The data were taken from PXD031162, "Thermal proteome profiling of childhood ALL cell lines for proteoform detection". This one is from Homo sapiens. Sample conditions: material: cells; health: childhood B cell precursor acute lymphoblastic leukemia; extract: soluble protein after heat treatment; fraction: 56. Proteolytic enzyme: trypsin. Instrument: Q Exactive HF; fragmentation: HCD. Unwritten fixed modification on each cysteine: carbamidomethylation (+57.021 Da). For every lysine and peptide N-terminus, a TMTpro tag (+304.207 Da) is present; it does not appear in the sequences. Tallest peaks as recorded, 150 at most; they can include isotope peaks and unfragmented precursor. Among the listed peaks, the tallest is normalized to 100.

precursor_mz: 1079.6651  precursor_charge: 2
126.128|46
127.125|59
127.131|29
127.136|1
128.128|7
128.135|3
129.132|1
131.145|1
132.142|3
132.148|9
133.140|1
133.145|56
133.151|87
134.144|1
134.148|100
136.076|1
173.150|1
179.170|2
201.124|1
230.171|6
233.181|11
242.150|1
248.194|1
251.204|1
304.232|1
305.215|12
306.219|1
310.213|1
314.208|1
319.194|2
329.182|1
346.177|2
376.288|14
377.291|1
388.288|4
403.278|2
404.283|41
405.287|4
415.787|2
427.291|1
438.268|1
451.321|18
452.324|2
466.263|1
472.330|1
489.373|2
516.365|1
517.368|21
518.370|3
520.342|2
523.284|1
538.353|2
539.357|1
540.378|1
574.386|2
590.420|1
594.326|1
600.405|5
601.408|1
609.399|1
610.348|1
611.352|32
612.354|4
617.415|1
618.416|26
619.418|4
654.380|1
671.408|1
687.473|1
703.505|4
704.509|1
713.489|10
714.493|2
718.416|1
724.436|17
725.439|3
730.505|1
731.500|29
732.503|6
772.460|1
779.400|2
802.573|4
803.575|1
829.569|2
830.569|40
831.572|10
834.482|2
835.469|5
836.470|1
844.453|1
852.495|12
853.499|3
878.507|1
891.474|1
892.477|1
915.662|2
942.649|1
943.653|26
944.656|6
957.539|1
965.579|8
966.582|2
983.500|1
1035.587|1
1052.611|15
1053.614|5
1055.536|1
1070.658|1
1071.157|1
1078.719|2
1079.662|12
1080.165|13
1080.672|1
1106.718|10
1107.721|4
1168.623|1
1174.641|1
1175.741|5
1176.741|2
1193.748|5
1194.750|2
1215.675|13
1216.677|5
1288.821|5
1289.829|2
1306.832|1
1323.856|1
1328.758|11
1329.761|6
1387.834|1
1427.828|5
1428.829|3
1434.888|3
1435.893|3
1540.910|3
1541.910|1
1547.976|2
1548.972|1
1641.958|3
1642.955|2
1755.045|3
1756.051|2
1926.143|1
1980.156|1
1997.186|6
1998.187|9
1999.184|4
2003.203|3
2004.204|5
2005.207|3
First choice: VLTLVLYSLQICK
How sure: 99%
Modified residues: only the fixed ones
Chemical formula: C88[13C]14H174N18[15N]4O25S
Monoisotopic mass: 2157.3092 Da
Precursor error: +3.0 ppm
Matched intensity: 90%
Cleavages seen: 12 of 12
Protein: Protein-tyrosine kinase 2-beta (PTK2B, Q14289)
Location: 523-535
Organism: Homo sapiens
Observed mass: 2157.316 Da
Ions assigned: [(126.128, "reporter"), (127.125, "reporter"), (127.131, "reporter"), (127.136, "reporter"), (128.128, "reporter"), (128.135, "reporter"), (129.132, "reporter"), (131.145, "reporter"), (132.142, "reporter"), (132.148, "reporter"), (133.140, "reporter"), (133.145, "reporter"), (133.151, "reporter"), (134.144, "reporter"), (134.148, "reporter"), (136.076, "immonium Y"), (201.124, "int. SL"), (242.150, "int. LQ"), (305.215, "intact tag"), (306.219, "intact tag isotope"), (314.208, "int. TLV"), (329.182, "int. SLQ"), (376.288, "a1+"), (377.291, "a1+ isotope"), (404.283, "b1+"), (405.287, "b1+ isotope"), (427.291, "int. LTLV"), (451.321, "y1+"), (452.324, "y1+ isotope"), (489.373, "a2+"), (517.368, "b2+"), (518.370, "b2+ isotope"), (590.420, "a3+"), (594.326, "y2-NH3+"), (600.405, "b3-H2O+"), (601.408, "b3-H2O+ isotope"), (611.352, "y2+"), (612.354, "y2+ isotope"), (618.416, "b3+"), (619.418, "b3+ isotope"), (703.505, "a4+"), (704.509, "a4+ isotope"), (713.489, "b4-H2O+"), (714.493, "b4-H2O+ isotope"), (724.436, "y3+"), (725.439, "y3+ isotope"), (731.500, "b4+"), (732.503, "b4+ isotope"), (802.573, "a5+"), (803.575, "a5+ isotope"), (830.569, "b5+"), (831.572, "b5+ isotope"), (834.482, "y4-H2O+"), (835.469, "y4-NH3+"), (836.470, "y4-NH3+ isotope"), (852.495, "y4+"), (853.499, "y4+ isotope"), (915.662, "a6+"), (943.653, "b6+"), (944.656, "b6+ isotope"), (965.579, "y5+"), (966.582, "y5+ isotope"), (1035.587, "y6-NH3+"), (1052.611, "y6+"), (1053.614, "y6+ isotope"), (1070.658, "p-H2O++"), (1071.157, "p-H2O++ isotope"), (1078.719, "a7+"), (1079.662, "p++"), (1080.165, "p++ isotope"), (1080.672, "p++ 2nd isotope"), (1106.718, "b7+"), (1107.721, "b7+ isotope"), (1175.741, "b8-H2O+"), (1176.741, "b8-H2O+ isotope"), (1193.748, "b8+"), (1194.750, "b8+ isotope"), (1215.675, "y7+"), (1216.677, "y7+ isotope"), (1288.821, "b9-H2O+"), (1289.829, "b9-H2O+ isotope"), (1306.832, "b9+"), (1328.758, "y8+"), (1329.761, "y8+ isotope"), (1427.828, "y9+"), (1428.829, "y9+ isotope"), (1434.888, "b10+"), (1435.893, "b10+ isotope"), (1540.910, "y10+"), (1541.910, "y10+ isotope"), (1547.976, "b11+"), (1548.972, "b11+ isotope"), (1641.958, "y11+"), (1642.955, "y11+ isotope"), (1755.045, "y12+"), (1756.051, "y12+ isotope")]